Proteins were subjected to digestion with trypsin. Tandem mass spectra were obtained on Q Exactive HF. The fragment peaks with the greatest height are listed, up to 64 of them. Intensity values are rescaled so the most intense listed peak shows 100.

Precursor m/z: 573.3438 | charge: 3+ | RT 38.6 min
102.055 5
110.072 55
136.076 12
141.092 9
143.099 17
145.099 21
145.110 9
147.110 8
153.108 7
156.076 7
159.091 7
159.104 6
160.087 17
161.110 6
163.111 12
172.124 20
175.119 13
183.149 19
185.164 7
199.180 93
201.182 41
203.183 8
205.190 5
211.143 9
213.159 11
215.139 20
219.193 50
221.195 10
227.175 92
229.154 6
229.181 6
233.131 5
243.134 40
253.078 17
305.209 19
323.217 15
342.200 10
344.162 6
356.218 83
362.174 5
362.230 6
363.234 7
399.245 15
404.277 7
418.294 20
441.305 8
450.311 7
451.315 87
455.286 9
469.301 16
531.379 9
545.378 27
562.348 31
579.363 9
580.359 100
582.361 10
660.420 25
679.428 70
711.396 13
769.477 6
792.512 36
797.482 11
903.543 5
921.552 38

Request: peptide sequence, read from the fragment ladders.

At charge 3+, a precursor m/z of 573.3438 gives a neutral mass of 1717.010 Da.

y ladder, read from the C-terminal end, beginning with water plus a proton (19.018):
y1 451.315: +432.297 = K(+304.21)
y2 582.361: +131.046 = M
y3 711.396: +129.035 = E
y5 921.552: +210.156 = a gap, perhaps L/I + P
The whole peptide (MH+) lies 796.46 above the last y ion, matching a stretch that the mass alone does not identify

b fragments, read from the N-terminus, starting with one proton (1.007):
b1 418.294: +417.287 = L/I with the terminal +304.21
b2 531.379: +113.085 = L/I
b3 660.420: +129.041 = E
b4 797.482: +137.062 = H

Putting the steps together: [iTRAQ8plex]-LLEH[210.156]EMK[iTRAQ8plex]. This is not a full sequence. L is written for L/I.

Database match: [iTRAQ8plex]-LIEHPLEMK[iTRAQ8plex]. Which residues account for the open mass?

PL weighs 210.137, for the gap of 210.156.
Whole peptide: calculated 1717.006 Da, measured 1717.010.

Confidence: 99%
Interpreted peaks:
Imm-E 102.055
Imm-H 110.072
cleaved tag 305.209
b4^2 399.245
b1 418.294
y1 451.315
b2 531.379
y2 582.361
b3 660.420
y3 711.396
b4 797.482
y5-H2O 903.543
y5 921.552